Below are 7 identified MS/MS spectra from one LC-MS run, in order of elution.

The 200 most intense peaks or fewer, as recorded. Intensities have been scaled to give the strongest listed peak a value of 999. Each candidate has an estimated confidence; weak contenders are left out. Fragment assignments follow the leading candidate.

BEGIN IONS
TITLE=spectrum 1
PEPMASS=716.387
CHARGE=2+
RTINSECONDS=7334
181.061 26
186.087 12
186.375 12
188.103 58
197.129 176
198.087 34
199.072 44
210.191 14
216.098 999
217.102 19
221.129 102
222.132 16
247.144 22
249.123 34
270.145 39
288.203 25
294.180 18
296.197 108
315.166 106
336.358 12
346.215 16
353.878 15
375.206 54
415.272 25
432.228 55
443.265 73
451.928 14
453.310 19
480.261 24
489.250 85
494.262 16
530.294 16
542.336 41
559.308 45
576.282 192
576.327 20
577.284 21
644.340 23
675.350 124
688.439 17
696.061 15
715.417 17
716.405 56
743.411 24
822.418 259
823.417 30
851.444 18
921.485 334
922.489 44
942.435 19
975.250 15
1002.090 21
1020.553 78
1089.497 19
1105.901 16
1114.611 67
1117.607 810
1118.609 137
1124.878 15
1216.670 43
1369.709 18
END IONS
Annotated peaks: {"188.10": "a2", "197.13": "internal-VP", "198.09": "b2-H2O", "199.07": "b2-NH3", "216.10": "b2", "217.10": "b2 iso1", "247.14": "internal-VF", "296.20": "internal-VPV", "315.17": "b3", "346.22": "internal-VVF", "375.21": "y3", "432.23": "y4", "443.27": "internal-PVVF", "489.25": "y5", "494.26": "b5-NH3", "542.34": "internal-PVVFV", "559.31": "y11++", "576.28": "y6", "577.28": "y6 iso1", "675.35": "y7", "822.42": "y8", "823.42": "y8 iso1", "921.49": "y9", "922.49": "y9 iso1", "1020.55": "y10", "1117.61": "y11", "1118.61": "y11 iso1", "1216.67": "y12"}
Best match: TNVPVVFVSGGPMK
Probability correct: 99%
Close rivals: none found
Modifications: none; Matched intensity: 83%; Bonds covered: 10 of 13

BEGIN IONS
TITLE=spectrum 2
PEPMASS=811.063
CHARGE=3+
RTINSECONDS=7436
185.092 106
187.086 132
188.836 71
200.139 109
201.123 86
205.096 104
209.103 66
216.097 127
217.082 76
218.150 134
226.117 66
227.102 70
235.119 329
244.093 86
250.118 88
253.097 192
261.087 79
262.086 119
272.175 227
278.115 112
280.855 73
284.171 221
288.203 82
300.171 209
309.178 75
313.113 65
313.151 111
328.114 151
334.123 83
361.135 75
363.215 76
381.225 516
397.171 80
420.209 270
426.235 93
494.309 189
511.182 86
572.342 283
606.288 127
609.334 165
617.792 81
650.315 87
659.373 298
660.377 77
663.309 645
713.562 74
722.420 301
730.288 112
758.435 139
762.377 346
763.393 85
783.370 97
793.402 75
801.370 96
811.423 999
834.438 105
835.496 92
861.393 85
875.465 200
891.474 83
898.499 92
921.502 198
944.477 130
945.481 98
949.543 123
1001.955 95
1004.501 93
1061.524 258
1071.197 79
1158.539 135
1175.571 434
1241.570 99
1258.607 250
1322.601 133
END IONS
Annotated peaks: {"187.09": "b2-H2O", "205.10": "b2", "284.17": "y2", "334.12": "b3-H2O", "363.22": "y3-H2O", "381.23": "y3", "494.31": "y4", "609.33": "y5", "722.42": "y6", "835.50": "y7", "861.39": "b8", "949.54": "y8"}
Best match: GFM[Oxidation]TTVHAYTNDQNILDLPHK
Probability correct: 90%
Close rivals: none found
Modifications: oxidation on M3; Matched intensity: 18%; Bonds covered: 9 of 20
Apparently also in the isolation window: IWM[Oxidation]NGELVGWSDAK [z=2] - y2 218.15, b2 300.17, y4 420.21, y5 606.29, y6 663.31, y7 762.38, y8 875.47, y9 1004.50, y10 1061.52, y11 1175.57, y12 1322.60

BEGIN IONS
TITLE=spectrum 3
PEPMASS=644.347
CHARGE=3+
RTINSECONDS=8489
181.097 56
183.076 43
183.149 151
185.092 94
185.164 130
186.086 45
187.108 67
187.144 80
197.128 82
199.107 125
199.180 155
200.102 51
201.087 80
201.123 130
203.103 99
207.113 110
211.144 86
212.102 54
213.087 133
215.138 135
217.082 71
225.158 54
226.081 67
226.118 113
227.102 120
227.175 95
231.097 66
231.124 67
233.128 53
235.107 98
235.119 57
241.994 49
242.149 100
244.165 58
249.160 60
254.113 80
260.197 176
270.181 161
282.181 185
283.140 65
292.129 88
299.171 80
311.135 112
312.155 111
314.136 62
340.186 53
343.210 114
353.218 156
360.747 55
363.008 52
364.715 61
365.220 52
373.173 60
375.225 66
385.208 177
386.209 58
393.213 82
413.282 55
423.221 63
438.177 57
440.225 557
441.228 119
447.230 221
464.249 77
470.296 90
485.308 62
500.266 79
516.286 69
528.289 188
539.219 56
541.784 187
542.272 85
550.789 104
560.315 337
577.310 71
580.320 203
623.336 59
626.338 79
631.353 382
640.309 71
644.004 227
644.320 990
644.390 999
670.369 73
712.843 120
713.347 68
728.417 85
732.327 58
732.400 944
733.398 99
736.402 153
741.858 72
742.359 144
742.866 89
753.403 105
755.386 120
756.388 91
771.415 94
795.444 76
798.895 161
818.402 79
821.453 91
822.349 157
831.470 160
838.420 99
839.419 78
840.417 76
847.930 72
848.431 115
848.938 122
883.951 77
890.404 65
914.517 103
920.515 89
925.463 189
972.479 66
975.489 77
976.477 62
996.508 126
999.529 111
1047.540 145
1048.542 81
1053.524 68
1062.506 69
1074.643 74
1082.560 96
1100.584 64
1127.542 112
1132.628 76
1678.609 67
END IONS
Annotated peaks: {"292.13": "internal-GFS", "299.17": "internal-AIN", "447.23": "y4", "500.27": "b9++", "541.78": "b10-H2O++", "542.27": "b10-NH3++", "550.79": "b10++", "560.32": "y5", "631.35": "y6", "670.37": "b6", "732.40": "y7", "733.40": "y7 iso1", "753.40": "b7-H2O", "771.42": "b7", "831.47": "y8", "914.52": "y9-H2O", "999.53": "b9", "1047.54": "y10", "1048.54": "y10 iso1", "1082.56": "b10-H2O", "1100.58": "b10"}
Best match: KHGFSLTLDTVTAINASR
Probability correct: 99%
Close rivals: none found
Modifications: none; Matched intensity: 23%; Bonds covered: 9 of 17

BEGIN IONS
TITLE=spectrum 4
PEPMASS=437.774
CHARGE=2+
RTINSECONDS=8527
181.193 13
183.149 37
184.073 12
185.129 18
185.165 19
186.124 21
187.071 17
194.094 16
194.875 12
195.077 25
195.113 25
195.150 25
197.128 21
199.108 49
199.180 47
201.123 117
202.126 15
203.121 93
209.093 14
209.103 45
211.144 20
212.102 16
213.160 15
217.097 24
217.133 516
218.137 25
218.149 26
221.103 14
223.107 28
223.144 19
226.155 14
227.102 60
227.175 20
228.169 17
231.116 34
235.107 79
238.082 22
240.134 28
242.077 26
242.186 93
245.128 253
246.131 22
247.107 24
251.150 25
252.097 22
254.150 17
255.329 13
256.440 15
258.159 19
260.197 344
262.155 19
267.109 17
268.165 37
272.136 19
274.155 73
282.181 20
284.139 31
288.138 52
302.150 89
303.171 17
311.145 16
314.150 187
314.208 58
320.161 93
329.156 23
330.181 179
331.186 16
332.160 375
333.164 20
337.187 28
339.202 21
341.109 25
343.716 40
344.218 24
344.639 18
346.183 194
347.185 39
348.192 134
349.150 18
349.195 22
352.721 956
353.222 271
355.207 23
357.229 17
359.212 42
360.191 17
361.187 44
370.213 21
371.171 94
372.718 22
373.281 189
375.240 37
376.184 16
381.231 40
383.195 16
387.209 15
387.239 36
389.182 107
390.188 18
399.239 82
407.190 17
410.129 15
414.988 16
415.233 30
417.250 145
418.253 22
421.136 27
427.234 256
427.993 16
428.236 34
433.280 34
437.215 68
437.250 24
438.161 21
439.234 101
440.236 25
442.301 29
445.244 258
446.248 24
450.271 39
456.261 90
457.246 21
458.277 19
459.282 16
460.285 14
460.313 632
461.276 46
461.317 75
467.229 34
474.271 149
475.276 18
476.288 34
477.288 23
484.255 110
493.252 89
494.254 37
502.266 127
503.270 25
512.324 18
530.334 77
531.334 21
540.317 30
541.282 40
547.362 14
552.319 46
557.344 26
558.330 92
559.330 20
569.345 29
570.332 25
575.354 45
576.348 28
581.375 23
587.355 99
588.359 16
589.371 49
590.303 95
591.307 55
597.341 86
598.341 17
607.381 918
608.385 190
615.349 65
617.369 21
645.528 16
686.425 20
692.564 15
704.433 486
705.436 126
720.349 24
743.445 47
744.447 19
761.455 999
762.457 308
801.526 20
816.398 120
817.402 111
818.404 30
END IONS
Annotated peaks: {"199.18": "internal-LL-CO", "201.12": "internal-SL", "202.13": "internal-SL iso1", "217.10": "internal-FS-H2O", "217.13": "internal-PF-CO", "218.14": "internal-PF-CO iso1", "227.18": "internal-LL", "235.11": "internal-FS", "242.19": "y2-H2O", "245.13": "internal-PF", "246.13": "internal-PF iso1", "260.20": "y2", "268.17": "b3", "302.15": "internal-GPF", "314.15": "internal-PFS-H2O", "314.21": "internal-SLL", "330.18": "internal-FSL-H2O", "331.19": "internal-FSL-H2O iso1", "332.16": "internal-PFS", "333.16": "internal-PFS iso1", "343.72": "y6-H2O++", "344.22": "y6-H2O++ iso1", "348.19": "internal-FSL", "349.20": "internal-FSL iso1", "352.72": "y6++", "353.22": "y6++ iso1", "372.72": "y7-NH3++", "373.28": "y3", "381.23": "y7++", "387.24": "a4", "389.18": "internal-GPFS", "390.19": "internal-GPFS iso1", "415.23": "b4", "442.30": "y4-H2O", "445.24": "internal-PFSL", "446.25": "internal-PFSL iso1", "460.31": "y4", "461.28": "internal-FSLL", "461.32": "y4 iso1", "474.27": "a5", "475.28": "a5 iso1", "484.26": "b5-H2O", "502.27": "b5", "503.27": "b5 iso1", "558.33": "internal-PFSLL", "559.33": "internal-PFSLL iso1", "587.36": "a6", "588.36": "a6 iso1", "589.37": "y5-H2O", "597.34": "b6-H2O", "598.34": "b6-H2O iso1", "607.38": "y5", "608.39": "y5 iso1", "615.35": "b6", "686.43": "y6-H2O", "704.43": "y6", "705.44": "y6 iso1", "743.45": "y7-H2O", "744.45": "y7-H2O iso1", "761.46": "y7", "762.46": "y7 iso1"}
Best match: LGPFSLLK
Probability correct: 99%
Close rivals: none found
Modifications: none; Matched intensity: 69%; Bonds covered: 6 of 7
Apparently also in the isolation window: KFVTVLLKPEPFGNR [z=4] - y3 346.18, b3 375.24, b4 476.29, y4 493.25, b5 575.35, y5 590.30, b7 801.53, y7 816.40

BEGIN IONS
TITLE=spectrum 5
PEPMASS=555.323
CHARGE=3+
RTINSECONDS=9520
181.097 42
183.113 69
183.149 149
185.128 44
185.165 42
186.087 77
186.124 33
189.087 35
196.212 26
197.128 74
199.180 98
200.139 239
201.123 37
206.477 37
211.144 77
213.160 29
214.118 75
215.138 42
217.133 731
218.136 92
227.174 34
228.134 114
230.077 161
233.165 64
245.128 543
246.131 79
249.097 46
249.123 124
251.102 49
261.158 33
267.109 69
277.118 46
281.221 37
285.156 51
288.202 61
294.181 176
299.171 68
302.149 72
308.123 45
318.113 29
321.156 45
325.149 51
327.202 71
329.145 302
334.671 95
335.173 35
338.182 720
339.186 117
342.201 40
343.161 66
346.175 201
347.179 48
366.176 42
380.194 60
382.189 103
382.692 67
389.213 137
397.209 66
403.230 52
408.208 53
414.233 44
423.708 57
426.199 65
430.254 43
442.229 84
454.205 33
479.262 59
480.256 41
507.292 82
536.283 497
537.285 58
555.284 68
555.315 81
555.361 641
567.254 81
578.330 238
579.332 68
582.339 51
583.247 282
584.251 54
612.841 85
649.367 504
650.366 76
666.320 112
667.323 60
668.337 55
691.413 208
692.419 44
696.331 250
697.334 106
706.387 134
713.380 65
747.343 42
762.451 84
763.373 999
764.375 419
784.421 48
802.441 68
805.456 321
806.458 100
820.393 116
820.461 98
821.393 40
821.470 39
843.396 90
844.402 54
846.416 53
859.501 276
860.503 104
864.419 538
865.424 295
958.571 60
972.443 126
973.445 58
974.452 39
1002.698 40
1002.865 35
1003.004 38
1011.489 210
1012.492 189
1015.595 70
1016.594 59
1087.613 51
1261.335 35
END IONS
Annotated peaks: {"200.14": "a2", "228.13": "b2", "327.20": "b3", "366.18": "internal-HEV", "380.19": "internal-IHE", "389.21": "y3", "403.23": "b7++", "430.25": "y7++", "479.26": "internal-VIHE", "536.28": "y4", "537.29": "y4 iso1", "612.84": "y10++", "649.37": "y5", "650.37": "y5 iso1", "706.39": "b6", "762.45": "y6", "805.46": "b7", "806.46": "b7 iso1", "859.50": "y7", "860.50": "y7 iso1", "958.57": "y8", "1015.60": "b9", "1016.59": "b9 iso1", "1087.61": "y9"}
Best match: NLVIHEVPIIFVDR
Probability correct: 99%
Close rivals: none found
Modifications: none; Matched intensity: 21%; Bonds covered: 10 of 13
Apparently also in the isolation window: STQHEIFELANVFK [z=3] - b2 189.09, y2 294.18, b4 454.21, y4 507.29, y5 578.33, b5 583.25, y6 691.41, b6 696.33, y7 820.46, b7 843.40, b8 972.44

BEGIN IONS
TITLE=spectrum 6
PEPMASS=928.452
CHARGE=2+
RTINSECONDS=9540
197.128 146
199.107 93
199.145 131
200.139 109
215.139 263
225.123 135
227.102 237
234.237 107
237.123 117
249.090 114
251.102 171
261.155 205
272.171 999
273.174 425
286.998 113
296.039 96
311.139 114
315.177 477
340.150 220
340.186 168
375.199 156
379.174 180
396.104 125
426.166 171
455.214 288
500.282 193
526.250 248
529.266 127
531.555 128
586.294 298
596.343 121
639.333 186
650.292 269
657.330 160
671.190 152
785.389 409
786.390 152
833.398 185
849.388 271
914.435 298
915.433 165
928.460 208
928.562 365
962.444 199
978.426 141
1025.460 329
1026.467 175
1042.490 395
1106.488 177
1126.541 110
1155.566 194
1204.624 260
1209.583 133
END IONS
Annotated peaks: {"215.14": "a2", "225.12": "b2-H2O", "261.16": "y2", "340.15": "b3-H2O", "375.20": "y3", "426.17": "internal-DYF", "529.27": "y9-H2O++", "586.29": "y10-NH3++", "650.29": "b5-H2O", "833.40": "y7", "962.44": "y8"}
Best match: ELDYFLIELDETNNK
Probability correct: 90%
Close rivals: none found
Modifications: none; Matched intensity: 20%; Bonds covered: 4 of 14
Apparently also in the isolation window: KIPELDALTM[Oxidation]SYNAIQEGAAGVDM[Oxidation]GR [z=3] - y3 379.17, y9 849.39, y10 978.43, y11 1106.49

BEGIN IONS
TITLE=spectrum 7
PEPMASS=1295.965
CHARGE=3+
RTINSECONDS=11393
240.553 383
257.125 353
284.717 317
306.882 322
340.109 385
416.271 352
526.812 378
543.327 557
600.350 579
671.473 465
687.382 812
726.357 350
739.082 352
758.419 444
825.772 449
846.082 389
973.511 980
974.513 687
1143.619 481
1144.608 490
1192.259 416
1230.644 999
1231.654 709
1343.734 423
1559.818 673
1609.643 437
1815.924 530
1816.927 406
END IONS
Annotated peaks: {"257.13": "internal-GQA", "543.33": "y4", "600.35": "y5", "687.38": "y6", "758.42": "y7", "973.51": "y10", "974.51": "y10 iso1", "1143.62": "y12", "1230.64": "y13", "1231.65": "y13 iso1", "1343.73": "y14", "1559.82": "y16", "1815.92": "y19", "1816.93": "y19 iso1"}
Best match: YKSNGESFEIEADM[Oxidation]VVAAIGQATDLSGLGSAASGPWLK
Probability correct: 90%
Close rivals: none found
Modifications: oxidation on M14; Matched intensity: 61%; Bonds covered: 10 of 37

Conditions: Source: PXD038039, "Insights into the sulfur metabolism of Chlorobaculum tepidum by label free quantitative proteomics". The material is from Chlorobaculum tepidum TLS. Sample details: material: whole cell lysate; time: 20 hours post incubation. The digest was prepared with trypsin. Fragmentation technique: HCD.